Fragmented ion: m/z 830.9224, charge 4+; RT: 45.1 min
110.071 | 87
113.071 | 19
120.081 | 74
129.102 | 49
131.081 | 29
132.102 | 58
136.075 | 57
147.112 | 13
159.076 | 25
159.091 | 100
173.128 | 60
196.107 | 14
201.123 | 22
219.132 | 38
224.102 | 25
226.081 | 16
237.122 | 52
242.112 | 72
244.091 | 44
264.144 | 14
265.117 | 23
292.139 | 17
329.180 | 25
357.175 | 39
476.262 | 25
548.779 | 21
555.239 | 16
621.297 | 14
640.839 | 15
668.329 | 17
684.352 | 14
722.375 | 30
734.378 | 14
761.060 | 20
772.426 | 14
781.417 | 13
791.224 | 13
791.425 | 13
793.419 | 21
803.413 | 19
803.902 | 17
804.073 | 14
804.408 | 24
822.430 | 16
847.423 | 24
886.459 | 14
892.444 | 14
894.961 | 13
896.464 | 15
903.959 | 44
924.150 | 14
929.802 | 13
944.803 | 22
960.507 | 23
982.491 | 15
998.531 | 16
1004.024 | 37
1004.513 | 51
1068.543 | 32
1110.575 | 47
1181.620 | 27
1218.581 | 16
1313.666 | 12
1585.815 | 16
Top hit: GTTYEGGVREPALAFWPGHIAPGVTHELASSL - 90%
Modifications: none
Precursor error: -0.6 ppm
Organism: Homo sapiens
Neutral mass: 3319.660 Da
Order not fixed by the main ion series: G1-T2, T3-A12, L13-F15, P17-I20, P22-S30
Marked peaks:
110.071 | 87 "immonium H"
113.071 | 19 "?"
120.081 | 74 "immonium F"
129.102 | 49 "?"
131.081 | 29 "a2"
132.102 | 58 "y1"
136.075 | 57 "immonium Y"
147.112 | 13 "?"
159.076 | 25 "b2"
159.091 | 100 "immonium W"
173.128 | 60 "?"
196.107 | 14 "?"
201.123 | 22 "y2-H2O"
219.132 | 38 "y2"
224.102 | 25 "?"
226.081 | 16 "int(EGG-H2O)"
237.122 | 52 "int(TY-CO)"
242.112 | 72 "b3-H2O"
244.091 | 44 "int(EGG)"
264.144 | 14 "?"
265.117 | 23 "int(TY)"
292.139 | 17 "int(PGH)"
329.180 | 25 "?"
357.175 | 39 "?"
476.262 | 25 "int(PGHIA)"
548.779 | 21 "?"
555.239 | 16 "?"
621.297 | 14 "int(PGVTHE)"
640.839 | 15 "?"
668.329 | 17 "?"
684.352 | 14 "?"
722.375 | 30 "?"
734.378 | 14 "?"
761.060 | 20 "?"
772.426 | 14 "?"
781.417 | 13 "?"
791.224 | 13 "?"
791.425 | 13 "?"
793.419 | 21 "y16 2+"
803.413 | 19 "?"
803.902 | 17 "?"
804.073 | 14 "?"
804.408 | 24 "?"
822.430 | 16 "?"
847.423 | 24 "?"
886.459 | 14 "y17 2+"
892.444 | 14 "?"
894.961 | 13 "?"
896.464 | 15 "?"
903.959 | 44 "?"
924.150 | 14 "?"
929.802 | 13 "?"
944.803 | 22 "?"
960.507 | 23 "?"
982.491 | 15 "?"
998.531 | 16 "?"
1004.024 | 37 "?"
1004.513 | 51 "?"
1068.543 | 32 "?"
1110.575 | 47 "y11"
1181.620 | 27 "y12"
1218.581 | 16 "b12"
1313.666 | 12 "?"
1585.815 | 16 "y16"

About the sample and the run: The origin of the sample is Homo sapiens. Recorded for this sample: material: urine; clinical group: healthy; extract: protein fraction (ultrafiltration retentate, digested); fraction: fraction 7-9; method: LC-MS/MS, Q Exactive. Ion dissociation was performed by HCD.